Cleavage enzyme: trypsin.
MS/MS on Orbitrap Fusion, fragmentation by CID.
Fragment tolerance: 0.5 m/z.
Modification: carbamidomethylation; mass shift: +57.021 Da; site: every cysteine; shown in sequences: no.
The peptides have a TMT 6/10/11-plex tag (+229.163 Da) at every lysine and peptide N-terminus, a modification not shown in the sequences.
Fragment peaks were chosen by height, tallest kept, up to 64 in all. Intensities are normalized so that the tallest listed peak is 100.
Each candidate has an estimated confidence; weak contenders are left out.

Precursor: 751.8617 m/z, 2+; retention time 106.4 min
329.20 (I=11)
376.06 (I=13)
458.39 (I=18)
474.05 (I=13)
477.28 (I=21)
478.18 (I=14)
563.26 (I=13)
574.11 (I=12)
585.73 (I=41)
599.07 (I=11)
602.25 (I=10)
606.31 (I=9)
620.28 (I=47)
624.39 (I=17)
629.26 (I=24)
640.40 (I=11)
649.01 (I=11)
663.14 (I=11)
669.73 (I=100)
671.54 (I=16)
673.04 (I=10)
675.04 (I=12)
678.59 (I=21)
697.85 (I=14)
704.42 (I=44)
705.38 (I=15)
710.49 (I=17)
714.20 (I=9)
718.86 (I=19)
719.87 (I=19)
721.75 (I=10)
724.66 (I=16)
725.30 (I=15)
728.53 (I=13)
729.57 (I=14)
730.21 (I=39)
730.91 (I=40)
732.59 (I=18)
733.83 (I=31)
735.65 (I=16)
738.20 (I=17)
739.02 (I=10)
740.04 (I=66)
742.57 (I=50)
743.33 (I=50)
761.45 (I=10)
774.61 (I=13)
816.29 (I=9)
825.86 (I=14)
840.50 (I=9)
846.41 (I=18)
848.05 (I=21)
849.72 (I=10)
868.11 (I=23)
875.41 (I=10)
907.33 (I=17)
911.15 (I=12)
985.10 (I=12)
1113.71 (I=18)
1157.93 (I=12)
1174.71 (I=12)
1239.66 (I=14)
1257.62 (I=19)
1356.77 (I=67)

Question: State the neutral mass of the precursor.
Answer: Evaluating 2 × (m/z − 1.00728) gives 1501.709 Da.

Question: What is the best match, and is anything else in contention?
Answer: VAYFDCQGSVQ, secure, 99%

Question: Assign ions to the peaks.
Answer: 678.59 is y6, 1174.71 is y10, 329.20 is b1, 563.26 is b3, 710.49 is b4, 1113.71 is b7, 1257.62 is b9, 1356.77 is b10, 1239.66 is b9-H2O, 743.33 is precursor-H2O^2